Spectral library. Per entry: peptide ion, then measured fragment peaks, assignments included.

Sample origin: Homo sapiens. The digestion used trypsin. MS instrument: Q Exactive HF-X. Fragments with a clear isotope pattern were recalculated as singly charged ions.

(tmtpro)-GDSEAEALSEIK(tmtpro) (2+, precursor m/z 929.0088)
175.119;0.15
230.171;0.46
232.177;0.12
233.180;0.16
296.134;0.11
305.214;0.31 (whole tag)
362.236;0.08 (b1)
388.288;0.09
426.182;0.10
451.321;1.00 (y1)
477.264;0.54 (b2)
493.257;0.09
555.224;0.18
564.296;0.10 (b3)
564.406;0.41 (y2)
665.343;0.12 (a4)
693.339;0.46 (b4)
693.447;0.19 (y3)
764.376;0.30 (b5)
780.481;0.57 (y4)
796.405;0.09
865.423;0.11 (a6)
893.419;0.88 (b6)
893.562;0.12 (y5)
894.565;0.12 (y5 isotope)
964.456;0.94 (b7)
964.602;0.12 (y6)
965.603;0.14 (y6 isotope)
1077.541;0.56 (b8)
1146.560;0.13 (b9-H2O)
1164.572;0.20 (b9)
1165.684;0.09
1275.604;0.25 (b10-H2O)
1294.619;0.43
1381.765;0.08
1407.702;0.22
1678.865;0.11
1696.879;0.58
1701.894;0.98
1858.017;0.98
Confidence: 0.99

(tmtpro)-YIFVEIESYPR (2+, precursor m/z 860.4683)
110.072;0.09
112.088;0.04 (imm(R-NH3))
120.081;0.14 (imm(F))
136.076;0.11 (imm(Y))
158.093;0.04 (y1-NH3)
175.119;0.10 (y1)
230.171;0.12
232.178;0.04
233.181;0.06
255.146;0.23 (y2-NH3)
272.172;0.12 (y2)
300.444;0.06
305.215;0.19 (whole tag)
323.225;0.12
348.257;0.05
404.284;0.04
418.299;0.08
440.284;0.11 (a1)
451.321;0.20
468.279;0.20 (b1)
515.353;0.04
522.268;0.23 (y4)
564.407;0.05
581.365;0.10 (b2)
728.433;0.16 (b3)
764.395;0.08 (y6)
765.399;0.09
828.501;0.04
846.491;0.04
956.544;0.15 (b5)
993.511;0.04
1140.578;0.14
1253.662;0.16
1415.724;0.06
1491.771;0.06
1542.774;0.08
1546.792;0.05
1559.794;0.62
1564.811;1.00
1721.045;0.07
Confidence: 0.99

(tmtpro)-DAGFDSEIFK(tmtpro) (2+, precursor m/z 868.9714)
110.072;0.20
120.081;0.15 (imm(F))
124.087;0.28
136.071;0.14
175.119;0.14
230.171;0.54
232.177;0.12
233.180;0.26
305.215;0.44 (whole tag)
323.225;0.16
388.288;0.18
420.242;0.67 (b1)
451.321;1.00 (y1)
461.305;0.21
468.278;0.12
491.280;0.40 (b2)
548.303;0.16 (b3)
560.374;0.28
561.300;0.13
564.404;0.10
598.390;0.54 (y2)
667.375;0.11 (a4)
695.371;0.21 (b4)
711.474;0.32 (y3)
807.459;0.12
810.397;0.68 (b5)
897.429;0.19 (b6)
927.549;0.32 (y5)
958.533;0.16
998.476;0.15 (a7)
1008.460;0.12 (b7-H2O)
1015.555;0.22
1026.472;0.76 (b7)
1042.575;0.10 (y6)
1139.556;0.40 (b8)
1286.622;0.16 (b9)
1317.703;0.16 (y9)
1575.792;0.46
1580.807;0.66
1736.928;0.54 (precursor)
Confidence: 0.99